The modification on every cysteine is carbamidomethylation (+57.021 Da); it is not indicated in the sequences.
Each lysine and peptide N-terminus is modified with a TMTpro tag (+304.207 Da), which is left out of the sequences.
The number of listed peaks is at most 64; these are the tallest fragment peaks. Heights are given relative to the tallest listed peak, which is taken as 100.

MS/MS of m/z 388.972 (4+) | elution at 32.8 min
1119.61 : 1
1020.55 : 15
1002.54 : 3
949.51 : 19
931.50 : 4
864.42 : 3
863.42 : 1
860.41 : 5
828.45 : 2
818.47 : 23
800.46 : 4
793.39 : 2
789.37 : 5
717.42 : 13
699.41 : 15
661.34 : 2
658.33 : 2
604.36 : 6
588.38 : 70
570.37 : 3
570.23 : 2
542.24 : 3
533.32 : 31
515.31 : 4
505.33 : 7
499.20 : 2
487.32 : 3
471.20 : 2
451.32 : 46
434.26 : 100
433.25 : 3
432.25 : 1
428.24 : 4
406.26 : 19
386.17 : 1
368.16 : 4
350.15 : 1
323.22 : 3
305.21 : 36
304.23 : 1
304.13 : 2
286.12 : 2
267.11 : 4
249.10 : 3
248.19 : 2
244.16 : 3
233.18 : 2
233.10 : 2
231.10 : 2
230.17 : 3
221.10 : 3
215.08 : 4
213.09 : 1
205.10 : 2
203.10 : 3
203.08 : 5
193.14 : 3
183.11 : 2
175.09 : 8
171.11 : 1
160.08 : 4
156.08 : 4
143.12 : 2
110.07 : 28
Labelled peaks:
| m/z | ion |
|---|---|
| 451.32 | y1 |
| 588.38 | y2 |
| 717.42 | y3 |
| 818.47 | y4 |
| 949.51 | y5 |
| 1020.55 | y6 |
| 1119.61 | y7 |
| 434.26 | b1 |
| 533.32 | b2 |
| 604.36 | b3 |
| 570.37 | y2-H2O |
| 699.41 | y3-H2O |
| 800.46 | y4-H2O |
| 931.50 | y5-H2O |
| 1002.54 | y6-H2O |
| 515.31 | b2-H2O |
| 406.26 | a1 |
| 505.33 | a2 |
| 143.12 | internal VA-CO |
| 171.11 | internal VA |
| 175.09 | internal AM-CO |
| 203.08 | internal AM |
| 203.10 | internal TE-CO |
| 205.10 | internal MT-CO |
| 213.09 | internal TE-H2O |
| 215.08 | internal MT-H2O |
| 231.10 | internal TE |
| 233.10 | internal MT |
| 249.10 | internal EH-H2O |
| 267.11 | internal EH |
| 286.12 | internal AMT-H2O |
| 304.13 | internal AMT |
| 350.15 | internal TEH-H2O |
| 368.16 | internal TEH |
| 499.20 | internal MTEH |
| 110.07 | immonium H |
| 305.21 | whole tag |
Candidate peptides:
#1 EVAMTEHK, probability 0.99
Modified residues: only the fixed ones | Monoisotopic mass: 1551.8576 Da | Share of listed intensity explained: 88% | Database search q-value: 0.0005 | Protein match: Sodium/potassium-transporting ATPase subunit alpha-3 (Atp1a3, P06687) | Protein positions: 28-35 | Residues the ladder does not order: none

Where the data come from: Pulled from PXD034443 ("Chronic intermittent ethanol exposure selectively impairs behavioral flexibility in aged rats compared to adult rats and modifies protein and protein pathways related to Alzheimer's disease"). The sample comes from Rattus norvegicus. The proteins were cleaved with trypsin. Note that the instrument was Q Exactive HF.